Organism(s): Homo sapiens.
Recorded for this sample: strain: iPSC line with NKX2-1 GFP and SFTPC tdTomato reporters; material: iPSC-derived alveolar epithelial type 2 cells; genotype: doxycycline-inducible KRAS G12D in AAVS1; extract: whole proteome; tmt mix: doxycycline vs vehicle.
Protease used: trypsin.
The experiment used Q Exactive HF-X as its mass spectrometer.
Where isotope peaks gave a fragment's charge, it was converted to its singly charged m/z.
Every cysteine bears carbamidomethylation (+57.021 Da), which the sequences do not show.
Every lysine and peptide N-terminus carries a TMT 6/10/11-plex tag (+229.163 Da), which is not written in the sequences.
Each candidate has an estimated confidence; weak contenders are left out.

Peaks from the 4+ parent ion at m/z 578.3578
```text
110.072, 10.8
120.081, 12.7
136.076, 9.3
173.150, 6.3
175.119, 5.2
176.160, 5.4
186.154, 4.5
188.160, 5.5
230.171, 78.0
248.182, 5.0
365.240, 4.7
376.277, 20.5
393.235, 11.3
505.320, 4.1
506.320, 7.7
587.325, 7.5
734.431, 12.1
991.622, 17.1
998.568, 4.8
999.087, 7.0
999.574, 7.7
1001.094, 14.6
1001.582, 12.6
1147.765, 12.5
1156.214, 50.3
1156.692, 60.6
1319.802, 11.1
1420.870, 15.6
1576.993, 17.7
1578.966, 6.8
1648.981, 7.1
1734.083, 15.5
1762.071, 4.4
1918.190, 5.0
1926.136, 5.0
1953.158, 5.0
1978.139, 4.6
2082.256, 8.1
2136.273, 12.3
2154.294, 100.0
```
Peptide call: YILDKIDKEEK (99%)
Mods: only the fixed ones
Formula: C95[13C]16H184N18[15N]4O29
Precursor error: +0.1 ppm
Bonds covered: 6 of 10
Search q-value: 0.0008
Source protein: Nucleosome-remodeling factor subunit BPTF (BPTF, Q12830)
Species: Homo sapiens
Neutral mass: 2309.402 Da
Order not fixed by the main ion series: L3-D4, K5-D7, K8-E9
Annotated peaks: 136.076 Y immonium, 230.171 whole tag, 365.240 a_1, 376.277 y_1, 393.235 b_1, 505.320 y_2, 506.320 b_2, 734.431 b_4, 991.622 y_4, 1319.802 b_7, 1576.993 y_7, 1918.190 y_10